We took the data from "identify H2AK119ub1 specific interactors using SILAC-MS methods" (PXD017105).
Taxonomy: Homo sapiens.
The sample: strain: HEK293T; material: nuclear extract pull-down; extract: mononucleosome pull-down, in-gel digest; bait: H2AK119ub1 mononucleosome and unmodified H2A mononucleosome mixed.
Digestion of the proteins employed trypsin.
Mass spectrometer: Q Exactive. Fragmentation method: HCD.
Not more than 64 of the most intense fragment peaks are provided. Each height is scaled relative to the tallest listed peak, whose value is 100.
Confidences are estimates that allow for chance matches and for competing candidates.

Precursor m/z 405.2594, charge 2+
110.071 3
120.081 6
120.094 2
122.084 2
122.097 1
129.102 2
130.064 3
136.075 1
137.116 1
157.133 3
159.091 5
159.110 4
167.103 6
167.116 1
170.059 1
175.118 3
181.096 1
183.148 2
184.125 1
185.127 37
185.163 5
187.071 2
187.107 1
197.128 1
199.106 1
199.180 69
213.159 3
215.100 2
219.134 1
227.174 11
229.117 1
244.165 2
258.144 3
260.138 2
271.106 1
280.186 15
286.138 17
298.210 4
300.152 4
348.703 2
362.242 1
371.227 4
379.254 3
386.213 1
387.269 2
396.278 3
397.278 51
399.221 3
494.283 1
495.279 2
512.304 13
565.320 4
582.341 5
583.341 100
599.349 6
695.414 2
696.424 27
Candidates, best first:
- IIADVIR[+10.0083] (prob. 0.99)
Formula: C30[13C]6H66N6[15N]4O10 | Monoisotopic mass: 808.5046 Da | Precursor mass error: -0.4 ppm | Matched intensity: 77% | Cleavages seen: 6 of 6 | Stretches of unproven order: none
Interpreted peaks: y1 (185.127), y3 (397.278), y5 (583.341), y6 (696.424), b2 (227.174), b3 (298.210), b5 (512.304), y1-18 (167.116), y4-17 (495.279), a2 (199.180), VI-28 internal (185.163), AD internal (187.071), DV-28 internal (187.107), VI internal (213.159), DV internal (215.100), ADV internal (286.138), IAD internal (300.152), IADV internal (399.221)